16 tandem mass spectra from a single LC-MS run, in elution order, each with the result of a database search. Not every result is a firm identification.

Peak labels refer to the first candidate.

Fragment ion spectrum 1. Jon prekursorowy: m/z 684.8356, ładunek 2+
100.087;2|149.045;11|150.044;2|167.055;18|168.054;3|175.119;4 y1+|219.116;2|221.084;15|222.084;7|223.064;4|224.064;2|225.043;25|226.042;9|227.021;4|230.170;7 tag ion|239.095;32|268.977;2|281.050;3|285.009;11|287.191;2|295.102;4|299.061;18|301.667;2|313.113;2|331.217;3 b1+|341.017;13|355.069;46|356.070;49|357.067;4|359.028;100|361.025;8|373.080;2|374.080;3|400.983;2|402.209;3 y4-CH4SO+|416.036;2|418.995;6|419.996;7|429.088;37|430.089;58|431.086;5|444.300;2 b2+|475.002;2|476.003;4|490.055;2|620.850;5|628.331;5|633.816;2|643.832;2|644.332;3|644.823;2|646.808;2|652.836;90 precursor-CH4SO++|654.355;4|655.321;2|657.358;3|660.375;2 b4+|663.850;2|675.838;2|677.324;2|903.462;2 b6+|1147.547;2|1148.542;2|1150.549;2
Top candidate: [TMT6plex]-TISENESGM[Oxidation]R [about even, 45%]
Observed mass: 1367.657 Da

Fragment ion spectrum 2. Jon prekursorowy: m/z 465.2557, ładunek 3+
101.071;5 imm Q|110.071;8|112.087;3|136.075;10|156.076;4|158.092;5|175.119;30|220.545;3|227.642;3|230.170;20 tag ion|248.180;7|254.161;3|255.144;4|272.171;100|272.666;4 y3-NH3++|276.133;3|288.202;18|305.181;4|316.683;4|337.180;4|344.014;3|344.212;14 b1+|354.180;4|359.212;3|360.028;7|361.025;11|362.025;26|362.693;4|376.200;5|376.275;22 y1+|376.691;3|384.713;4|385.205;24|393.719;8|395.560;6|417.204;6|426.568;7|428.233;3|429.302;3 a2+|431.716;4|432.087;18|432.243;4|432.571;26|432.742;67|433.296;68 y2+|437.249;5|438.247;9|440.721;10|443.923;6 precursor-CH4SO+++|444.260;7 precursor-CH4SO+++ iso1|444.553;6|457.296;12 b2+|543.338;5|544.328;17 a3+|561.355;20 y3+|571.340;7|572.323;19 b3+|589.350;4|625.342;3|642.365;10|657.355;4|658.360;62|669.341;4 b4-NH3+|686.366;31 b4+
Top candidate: [TMT6plex]-NLN[Deamidated]NM[Oxidation]QGK[TMT6plex] [more likely than not, 75%] / [TMT6plex]-NLNN[Deamidated]M[Oxidation]QGK[TMT6plex] [less likely, 20%]
The doubt is over which residue is modified.
Organism: Oceanidesulfovibrio marinus | Observed mass: 1392.745 Da

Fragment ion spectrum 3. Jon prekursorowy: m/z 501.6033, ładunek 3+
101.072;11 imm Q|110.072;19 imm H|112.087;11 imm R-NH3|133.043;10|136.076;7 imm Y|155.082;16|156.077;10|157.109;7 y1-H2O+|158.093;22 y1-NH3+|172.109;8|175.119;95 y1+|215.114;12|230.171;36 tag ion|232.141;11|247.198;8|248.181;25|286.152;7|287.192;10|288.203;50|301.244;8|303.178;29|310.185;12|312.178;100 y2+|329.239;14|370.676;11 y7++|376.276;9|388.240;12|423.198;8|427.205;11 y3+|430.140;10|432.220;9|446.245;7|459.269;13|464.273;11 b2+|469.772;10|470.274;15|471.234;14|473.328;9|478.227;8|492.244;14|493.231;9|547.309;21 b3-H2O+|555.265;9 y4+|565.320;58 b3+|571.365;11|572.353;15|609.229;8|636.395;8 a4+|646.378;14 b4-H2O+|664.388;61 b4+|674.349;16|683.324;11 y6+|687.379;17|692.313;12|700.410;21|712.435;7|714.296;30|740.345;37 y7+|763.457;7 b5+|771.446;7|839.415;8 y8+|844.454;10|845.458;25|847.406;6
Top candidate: [TMT6plex]-YATVVGGAQN[Deamidated]HR [almost certain, 98%]
Mods: a TMT 6/10/11-plex tag on the N-terminus and deamidation on N10 | Formula: C62[13C]4H104N19[15N]O20 | Organism: Oceanidesulfovibrio marinus | Observed mass: 1501.788 Da

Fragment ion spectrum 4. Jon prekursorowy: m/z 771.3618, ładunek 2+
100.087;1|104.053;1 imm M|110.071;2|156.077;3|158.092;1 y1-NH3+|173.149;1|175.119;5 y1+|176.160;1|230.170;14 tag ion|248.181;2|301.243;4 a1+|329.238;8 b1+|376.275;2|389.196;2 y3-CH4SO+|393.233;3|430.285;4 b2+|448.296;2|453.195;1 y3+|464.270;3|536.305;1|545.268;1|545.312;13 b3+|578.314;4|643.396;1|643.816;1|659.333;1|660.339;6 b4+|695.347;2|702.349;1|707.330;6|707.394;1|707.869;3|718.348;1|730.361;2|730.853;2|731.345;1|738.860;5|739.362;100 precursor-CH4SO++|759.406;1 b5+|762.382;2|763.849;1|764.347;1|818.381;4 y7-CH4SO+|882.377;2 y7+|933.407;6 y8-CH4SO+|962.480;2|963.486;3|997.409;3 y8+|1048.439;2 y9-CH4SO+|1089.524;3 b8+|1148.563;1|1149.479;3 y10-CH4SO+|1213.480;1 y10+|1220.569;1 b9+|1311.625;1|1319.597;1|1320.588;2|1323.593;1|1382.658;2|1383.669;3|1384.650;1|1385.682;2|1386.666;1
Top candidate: [TMT6plex]-VTN[Deamidated]DVSNEMM[Oxidation]R [highly likely, 85%] / [TMT6plex]-VTN[Deamidated]DVSNEM[Oxidation]MR [less likely, 15%]
The doubt is over which residue is modified.
Mods: a TMT 6/10/11-plex tag on the N-terminus, deamidation on N3 and oxidation on M10 | Formula: C58[13C]4H105N16[15N]O24S2 | Organism: Oceanidesulfovibrio marinus | Observed mass: 1540.709 Da

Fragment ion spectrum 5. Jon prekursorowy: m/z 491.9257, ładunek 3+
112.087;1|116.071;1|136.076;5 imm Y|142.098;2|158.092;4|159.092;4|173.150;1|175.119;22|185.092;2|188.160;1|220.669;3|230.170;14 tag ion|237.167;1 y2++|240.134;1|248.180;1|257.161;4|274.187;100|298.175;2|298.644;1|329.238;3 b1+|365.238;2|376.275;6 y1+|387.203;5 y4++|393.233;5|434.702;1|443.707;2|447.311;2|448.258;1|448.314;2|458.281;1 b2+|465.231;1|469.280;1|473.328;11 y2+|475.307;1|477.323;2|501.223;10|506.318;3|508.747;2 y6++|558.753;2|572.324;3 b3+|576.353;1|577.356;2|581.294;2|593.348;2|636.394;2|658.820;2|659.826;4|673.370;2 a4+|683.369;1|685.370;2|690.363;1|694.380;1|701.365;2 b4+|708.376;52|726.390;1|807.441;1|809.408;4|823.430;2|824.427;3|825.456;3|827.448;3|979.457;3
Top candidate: [TMT6plex]-VENEYDPK[TMT6plex] with a sodium ion in place of a proton (+21.982 Da); the site is not settled [about even, 40%]
Observed mass: 1472.755 Da

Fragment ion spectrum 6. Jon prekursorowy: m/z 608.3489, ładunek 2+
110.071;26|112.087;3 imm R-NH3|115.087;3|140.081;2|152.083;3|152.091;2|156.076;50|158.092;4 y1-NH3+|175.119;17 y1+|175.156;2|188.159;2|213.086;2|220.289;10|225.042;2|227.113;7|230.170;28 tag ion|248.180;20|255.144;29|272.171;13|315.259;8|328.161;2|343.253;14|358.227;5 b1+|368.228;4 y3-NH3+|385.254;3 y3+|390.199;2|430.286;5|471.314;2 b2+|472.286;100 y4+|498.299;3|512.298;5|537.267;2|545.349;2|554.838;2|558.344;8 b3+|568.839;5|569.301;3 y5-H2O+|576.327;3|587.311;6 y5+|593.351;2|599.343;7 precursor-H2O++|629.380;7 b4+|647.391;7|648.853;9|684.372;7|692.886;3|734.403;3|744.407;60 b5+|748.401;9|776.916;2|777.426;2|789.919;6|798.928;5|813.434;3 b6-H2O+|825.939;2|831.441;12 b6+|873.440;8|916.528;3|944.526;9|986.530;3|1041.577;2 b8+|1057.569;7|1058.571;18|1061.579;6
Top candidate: [TMT6plex]-QLSAN[Deamidated]SPLR [highly likely, 85%] / [TMT6plex]-QLSAN[Deamidated]SLPR [less likely, 10%]
The peaks leave doubt about the order of one residue pair.
Mods: a TMT 6/10/11-plex tag on the N-terminus and deamidation on N5 | Formula: C49[13C]4H91N14[15N]O17 | Organism: Oceanidesulfovibrio marinus | Observed mass: 1214.683 Da

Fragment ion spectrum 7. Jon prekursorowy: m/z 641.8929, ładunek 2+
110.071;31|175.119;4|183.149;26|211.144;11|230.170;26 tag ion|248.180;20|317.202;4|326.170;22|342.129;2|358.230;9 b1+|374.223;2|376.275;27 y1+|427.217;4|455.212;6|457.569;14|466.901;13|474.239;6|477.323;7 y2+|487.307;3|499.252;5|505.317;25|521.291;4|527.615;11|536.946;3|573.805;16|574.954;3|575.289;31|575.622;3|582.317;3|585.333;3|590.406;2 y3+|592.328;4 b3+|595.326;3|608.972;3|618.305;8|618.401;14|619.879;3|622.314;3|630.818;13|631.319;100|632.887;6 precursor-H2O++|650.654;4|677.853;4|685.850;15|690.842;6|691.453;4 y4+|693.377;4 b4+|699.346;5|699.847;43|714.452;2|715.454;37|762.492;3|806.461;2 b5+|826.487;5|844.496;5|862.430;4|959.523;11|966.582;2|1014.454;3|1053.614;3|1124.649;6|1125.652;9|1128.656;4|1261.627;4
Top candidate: [TMT6plex]-QSFTLTK[TMT6plex] [about even, 60%]
Observed mass: 1281.771 Da

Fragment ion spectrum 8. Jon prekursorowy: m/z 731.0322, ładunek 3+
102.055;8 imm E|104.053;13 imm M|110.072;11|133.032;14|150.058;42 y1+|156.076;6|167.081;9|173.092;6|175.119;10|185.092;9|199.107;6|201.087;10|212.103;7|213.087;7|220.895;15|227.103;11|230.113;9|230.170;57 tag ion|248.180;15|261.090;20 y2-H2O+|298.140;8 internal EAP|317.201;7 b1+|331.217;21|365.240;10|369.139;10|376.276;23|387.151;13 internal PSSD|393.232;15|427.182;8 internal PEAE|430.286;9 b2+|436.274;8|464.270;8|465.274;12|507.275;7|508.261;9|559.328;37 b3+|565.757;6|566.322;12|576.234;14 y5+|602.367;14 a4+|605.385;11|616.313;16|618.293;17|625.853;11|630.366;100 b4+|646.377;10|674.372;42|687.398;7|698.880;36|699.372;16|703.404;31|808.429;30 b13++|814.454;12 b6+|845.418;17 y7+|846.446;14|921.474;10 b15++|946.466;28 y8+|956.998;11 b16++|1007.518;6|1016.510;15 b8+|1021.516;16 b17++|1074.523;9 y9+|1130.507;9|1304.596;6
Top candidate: [TMT6plex]-SIEAPSSDTQTIRPEAEM [almost certain, 99%]
Mods: a TMT 6/10/11-plex tag on the N-terminus | Formula: C88[13C]4H152N23[15N]O35S | Observed mass: 2190.075 Da

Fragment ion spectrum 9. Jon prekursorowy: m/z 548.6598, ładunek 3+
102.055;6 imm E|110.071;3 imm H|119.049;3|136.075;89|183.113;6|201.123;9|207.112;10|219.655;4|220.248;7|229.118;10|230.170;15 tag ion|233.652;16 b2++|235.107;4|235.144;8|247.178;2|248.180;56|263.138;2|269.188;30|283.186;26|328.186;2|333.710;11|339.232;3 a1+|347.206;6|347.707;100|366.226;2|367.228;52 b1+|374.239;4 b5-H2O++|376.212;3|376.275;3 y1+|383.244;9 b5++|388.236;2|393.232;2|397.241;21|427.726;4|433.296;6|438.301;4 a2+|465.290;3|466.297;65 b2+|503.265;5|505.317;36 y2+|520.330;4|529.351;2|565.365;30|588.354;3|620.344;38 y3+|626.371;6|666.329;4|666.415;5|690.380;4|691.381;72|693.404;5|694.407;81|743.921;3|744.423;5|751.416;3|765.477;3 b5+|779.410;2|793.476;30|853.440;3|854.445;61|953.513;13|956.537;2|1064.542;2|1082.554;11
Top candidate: [TMT6plex]-HVIVSTRDEK[TMT6plex] picked at isotope +2 [more likely than not, 75%] / [TMT6plex]-HVVISTRDEK[TMT6plex] picked at isotope +2 [less likely, 15%]
The peaks leave doubt about the order of one residue pair.
Observed mass: 1642.958 Da (M+2 peak)

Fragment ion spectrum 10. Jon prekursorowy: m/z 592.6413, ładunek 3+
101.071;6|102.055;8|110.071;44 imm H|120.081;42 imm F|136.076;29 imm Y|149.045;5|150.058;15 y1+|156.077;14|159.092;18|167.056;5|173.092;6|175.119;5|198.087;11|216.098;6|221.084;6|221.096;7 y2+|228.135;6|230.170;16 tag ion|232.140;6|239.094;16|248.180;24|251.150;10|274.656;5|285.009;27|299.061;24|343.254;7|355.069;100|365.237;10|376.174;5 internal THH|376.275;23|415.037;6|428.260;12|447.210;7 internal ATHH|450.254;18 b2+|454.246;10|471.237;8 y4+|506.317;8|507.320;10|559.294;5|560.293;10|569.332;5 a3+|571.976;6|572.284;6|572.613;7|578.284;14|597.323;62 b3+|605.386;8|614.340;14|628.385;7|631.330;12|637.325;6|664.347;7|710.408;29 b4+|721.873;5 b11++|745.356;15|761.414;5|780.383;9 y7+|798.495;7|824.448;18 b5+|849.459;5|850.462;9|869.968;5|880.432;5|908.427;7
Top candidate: [TMT6plex]-GYFLNTAATHHLAM [almost certain, 99%]
Mods: a TMT 6/10/11-plex tag on the N-terminus | Formula: C78[13C]4H123N20[15N]O21S | Observed mass: 1774.902 Da

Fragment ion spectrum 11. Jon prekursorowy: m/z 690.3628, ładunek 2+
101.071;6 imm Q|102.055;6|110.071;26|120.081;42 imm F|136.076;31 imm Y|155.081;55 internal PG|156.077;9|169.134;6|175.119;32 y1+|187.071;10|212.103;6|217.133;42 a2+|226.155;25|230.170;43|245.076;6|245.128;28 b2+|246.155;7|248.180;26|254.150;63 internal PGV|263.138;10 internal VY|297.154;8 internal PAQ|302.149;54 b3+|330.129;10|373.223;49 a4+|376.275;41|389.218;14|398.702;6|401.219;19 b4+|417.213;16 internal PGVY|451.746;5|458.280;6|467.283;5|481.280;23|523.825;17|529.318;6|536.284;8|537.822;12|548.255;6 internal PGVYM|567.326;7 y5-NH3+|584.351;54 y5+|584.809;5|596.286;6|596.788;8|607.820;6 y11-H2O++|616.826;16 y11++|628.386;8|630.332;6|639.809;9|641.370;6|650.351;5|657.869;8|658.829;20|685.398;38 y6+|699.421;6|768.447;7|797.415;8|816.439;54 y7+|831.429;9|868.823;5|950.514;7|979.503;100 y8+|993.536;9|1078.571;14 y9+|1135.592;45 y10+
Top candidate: FPGVYMTPAQIR [almost certain, 99%]
Mods: none | Formula: C64H98N16O16S | Organism: Oceanidesulfovibrio marinus | Observed mass: 1378.711 Da

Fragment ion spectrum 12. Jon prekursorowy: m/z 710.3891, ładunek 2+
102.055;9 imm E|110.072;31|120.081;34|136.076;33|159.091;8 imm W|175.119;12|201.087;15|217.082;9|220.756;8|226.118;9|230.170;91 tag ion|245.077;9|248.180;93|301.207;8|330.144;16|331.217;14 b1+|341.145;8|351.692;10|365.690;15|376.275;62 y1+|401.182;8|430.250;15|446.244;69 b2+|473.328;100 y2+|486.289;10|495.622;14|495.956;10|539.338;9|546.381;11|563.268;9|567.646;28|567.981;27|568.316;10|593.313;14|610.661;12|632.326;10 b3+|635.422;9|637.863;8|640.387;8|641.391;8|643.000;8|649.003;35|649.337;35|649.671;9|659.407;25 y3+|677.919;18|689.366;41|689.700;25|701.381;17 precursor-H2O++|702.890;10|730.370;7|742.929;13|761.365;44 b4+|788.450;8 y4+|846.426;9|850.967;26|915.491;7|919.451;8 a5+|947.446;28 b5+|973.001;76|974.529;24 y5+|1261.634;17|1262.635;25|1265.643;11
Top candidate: [TMT6plex]-TDWEWPK[TMT6plex] [almost certain, 99%]
Mods: a TMT 6/10/11-plex tag on the N-terminus and a TMT 6/10/11-plex tag on K7 | Formula: C62[13C]8H100N12[15N]2O17 | Organism: Oceanidesulfovibrio marinus | Observed mass: 1418.764 Da

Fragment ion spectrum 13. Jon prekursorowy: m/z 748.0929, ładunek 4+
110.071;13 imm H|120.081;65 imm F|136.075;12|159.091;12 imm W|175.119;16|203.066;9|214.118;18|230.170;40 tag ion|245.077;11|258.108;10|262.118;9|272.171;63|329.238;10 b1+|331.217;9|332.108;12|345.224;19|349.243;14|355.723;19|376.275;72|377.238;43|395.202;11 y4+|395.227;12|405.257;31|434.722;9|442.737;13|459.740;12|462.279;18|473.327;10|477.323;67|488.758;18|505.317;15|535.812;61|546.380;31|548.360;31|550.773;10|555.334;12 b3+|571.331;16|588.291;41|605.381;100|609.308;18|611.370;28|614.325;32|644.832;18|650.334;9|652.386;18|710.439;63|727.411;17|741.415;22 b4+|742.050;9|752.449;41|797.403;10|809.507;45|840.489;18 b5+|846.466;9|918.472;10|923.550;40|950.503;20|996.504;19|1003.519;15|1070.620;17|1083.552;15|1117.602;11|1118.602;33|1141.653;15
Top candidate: [TMT6plex]-VPEWVAENC[Carbamidomethyl]IQC[Carbamidomethyl]NQC[Carbamidomethyl]AFVC[Carbamidomethyl]PHAA [less likely, 30%]
Observed mass: 2988.342 Da

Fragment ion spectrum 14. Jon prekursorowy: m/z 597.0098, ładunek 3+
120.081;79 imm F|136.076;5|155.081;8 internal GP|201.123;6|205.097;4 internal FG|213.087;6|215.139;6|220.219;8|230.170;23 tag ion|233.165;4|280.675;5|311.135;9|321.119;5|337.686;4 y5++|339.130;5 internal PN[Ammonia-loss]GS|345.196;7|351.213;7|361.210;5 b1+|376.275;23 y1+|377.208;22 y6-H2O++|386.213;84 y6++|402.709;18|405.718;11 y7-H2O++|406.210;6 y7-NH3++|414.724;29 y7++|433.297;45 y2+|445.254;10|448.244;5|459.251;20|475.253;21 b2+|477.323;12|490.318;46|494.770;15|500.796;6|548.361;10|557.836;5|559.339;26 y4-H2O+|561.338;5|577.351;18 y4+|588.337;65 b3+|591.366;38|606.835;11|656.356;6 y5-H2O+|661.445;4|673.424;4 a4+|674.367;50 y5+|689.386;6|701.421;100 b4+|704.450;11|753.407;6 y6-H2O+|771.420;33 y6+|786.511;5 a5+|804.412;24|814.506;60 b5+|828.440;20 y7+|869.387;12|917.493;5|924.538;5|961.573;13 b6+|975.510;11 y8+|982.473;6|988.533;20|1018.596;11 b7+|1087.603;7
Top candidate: [TMT6plex]-MNILIFGPN[Ammonia-loss]GSGK[TMT6plex] [more likely than not, 75%]
Observed mass: 1788.008 Da

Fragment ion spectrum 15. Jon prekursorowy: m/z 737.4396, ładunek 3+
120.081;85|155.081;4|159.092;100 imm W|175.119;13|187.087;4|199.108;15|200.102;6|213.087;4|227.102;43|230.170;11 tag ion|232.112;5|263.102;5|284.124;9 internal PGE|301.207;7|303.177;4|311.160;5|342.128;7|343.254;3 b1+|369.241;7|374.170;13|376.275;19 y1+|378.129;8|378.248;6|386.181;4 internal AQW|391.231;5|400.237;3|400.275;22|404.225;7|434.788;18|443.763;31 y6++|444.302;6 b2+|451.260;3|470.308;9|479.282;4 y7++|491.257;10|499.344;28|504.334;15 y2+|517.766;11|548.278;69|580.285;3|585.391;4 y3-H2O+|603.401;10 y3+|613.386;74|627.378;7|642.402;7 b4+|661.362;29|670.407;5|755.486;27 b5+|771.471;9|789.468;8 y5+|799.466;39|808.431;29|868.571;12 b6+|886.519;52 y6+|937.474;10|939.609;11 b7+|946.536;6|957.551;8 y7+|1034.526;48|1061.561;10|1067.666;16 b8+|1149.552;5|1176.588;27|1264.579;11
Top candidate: [TMT6plex]-ITPTILAQWAPGEVQK[TMT6plex] [almost certain, 99%]
Mods: a TMT 6/10/11-plex tag on the N-terminus and a TMT 6/10/11-plex tag on K16 | Formula: C97[13C]8H170N22[15N]2O27 | Organism: Oceanidesulfovibrio marinus | Observed mass: 2209.297 Da

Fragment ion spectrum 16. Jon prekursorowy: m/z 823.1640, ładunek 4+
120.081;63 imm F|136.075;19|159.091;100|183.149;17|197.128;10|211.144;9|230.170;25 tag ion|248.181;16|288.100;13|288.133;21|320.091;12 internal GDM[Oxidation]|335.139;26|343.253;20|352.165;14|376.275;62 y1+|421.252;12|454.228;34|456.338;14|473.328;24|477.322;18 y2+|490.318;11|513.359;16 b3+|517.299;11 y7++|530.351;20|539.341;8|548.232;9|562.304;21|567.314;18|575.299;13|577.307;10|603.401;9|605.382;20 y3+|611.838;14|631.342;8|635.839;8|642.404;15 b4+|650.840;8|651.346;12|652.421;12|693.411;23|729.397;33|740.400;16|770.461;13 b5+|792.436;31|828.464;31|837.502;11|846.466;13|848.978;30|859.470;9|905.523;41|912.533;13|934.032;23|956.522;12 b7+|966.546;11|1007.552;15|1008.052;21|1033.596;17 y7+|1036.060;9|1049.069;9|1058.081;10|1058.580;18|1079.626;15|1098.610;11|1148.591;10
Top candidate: [TMT6plex]-GLLEQADGGTFFLDEIGDM[Oxidation]PLSMQTK[TMT6plex] picked at isotope +2 [highly likely, 85%]
Mods: a TMT 6/10/11-plex tag on the N-terminus, oxidation on M19 and a TMT 6/10/11-plex tag on K26 | Formula: C139[13C]8H233N31[15N]2O47S2 | Observed mass: 3288.627 Da (M+2 peak)

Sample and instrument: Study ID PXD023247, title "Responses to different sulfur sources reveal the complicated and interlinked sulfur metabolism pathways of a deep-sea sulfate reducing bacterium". The analysed material came from Oceanidesulfovibrio marinus. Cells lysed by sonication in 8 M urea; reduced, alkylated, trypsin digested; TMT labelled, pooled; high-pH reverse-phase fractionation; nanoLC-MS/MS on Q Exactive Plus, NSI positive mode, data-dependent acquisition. The digesting enzyme was trypsin. The instrument in this experiment was Q Exactive Plus; ions were fragmented by HCD.